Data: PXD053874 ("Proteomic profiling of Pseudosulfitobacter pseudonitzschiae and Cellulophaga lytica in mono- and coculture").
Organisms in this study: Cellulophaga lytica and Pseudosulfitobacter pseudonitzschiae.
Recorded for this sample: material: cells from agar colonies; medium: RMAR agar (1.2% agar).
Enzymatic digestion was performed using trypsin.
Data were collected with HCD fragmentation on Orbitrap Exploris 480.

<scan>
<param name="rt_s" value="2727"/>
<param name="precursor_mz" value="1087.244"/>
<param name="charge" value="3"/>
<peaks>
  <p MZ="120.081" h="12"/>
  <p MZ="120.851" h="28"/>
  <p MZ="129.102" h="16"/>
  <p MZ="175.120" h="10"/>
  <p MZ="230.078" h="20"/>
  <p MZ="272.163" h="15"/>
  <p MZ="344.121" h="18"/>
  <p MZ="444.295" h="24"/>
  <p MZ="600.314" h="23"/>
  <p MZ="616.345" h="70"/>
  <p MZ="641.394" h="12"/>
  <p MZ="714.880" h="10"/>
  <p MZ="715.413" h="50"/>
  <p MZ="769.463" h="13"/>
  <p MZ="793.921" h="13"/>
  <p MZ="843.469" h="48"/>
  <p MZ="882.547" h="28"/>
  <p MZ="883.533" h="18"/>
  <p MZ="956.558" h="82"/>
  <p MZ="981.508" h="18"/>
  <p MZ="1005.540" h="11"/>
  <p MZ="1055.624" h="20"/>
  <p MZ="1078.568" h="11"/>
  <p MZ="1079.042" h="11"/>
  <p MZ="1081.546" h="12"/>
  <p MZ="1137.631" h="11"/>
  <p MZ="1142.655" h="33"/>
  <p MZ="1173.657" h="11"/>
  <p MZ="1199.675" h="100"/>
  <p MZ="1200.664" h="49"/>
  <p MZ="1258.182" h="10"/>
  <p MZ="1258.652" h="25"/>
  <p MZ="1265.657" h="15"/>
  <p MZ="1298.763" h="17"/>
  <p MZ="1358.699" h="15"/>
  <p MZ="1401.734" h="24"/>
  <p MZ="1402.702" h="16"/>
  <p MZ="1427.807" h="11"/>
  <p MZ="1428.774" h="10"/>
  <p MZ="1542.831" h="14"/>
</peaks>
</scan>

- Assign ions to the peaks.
  175.120 (y1 +R); 444.295 (y4 +GIV); 616.345 (y6 +GD); 715.413 (y7 +V); 843.469 (y8 +Q); 956.558 (y9 +L); 1055.624 (y10 +V); 1142.655 (y11 +S); 1199.675 (y12 +G); 1298.763 (y13 +V); 1427.807 (y14 +E); 1542.831 (y15 +D); 272.163 (b3 +SAI); 641.394 (b6 +LKQ); 769.463 (b7 +Q); 882.547 (b8 +L); 1173.657 (b11 +SGF); 981.508 (b19++); 1428.774 (b14-H2O); 714.880 (b14-H2O++); 793.921 (b16-H2O++); 230.078 (int GDG); 120.081 (imm F)

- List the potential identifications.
  SAILKQQLSGFDASASLDEVGSVLQVGDGIVR
Match confidence: 99%

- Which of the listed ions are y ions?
  y1, y4, y6, y7, y8, y9, y10, y11, y12, y13, y14 and y15.

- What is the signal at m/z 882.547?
  Peak m/z 882.547 -> b8: the first 8 residues (SAILKQQL), charge 1+.

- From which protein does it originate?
  ATP synthase subunit alpha (atpA, F0RHV5, Cellulophaga lytica), residues 10 to 41.

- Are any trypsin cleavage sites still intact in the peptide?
  1 found, after K5.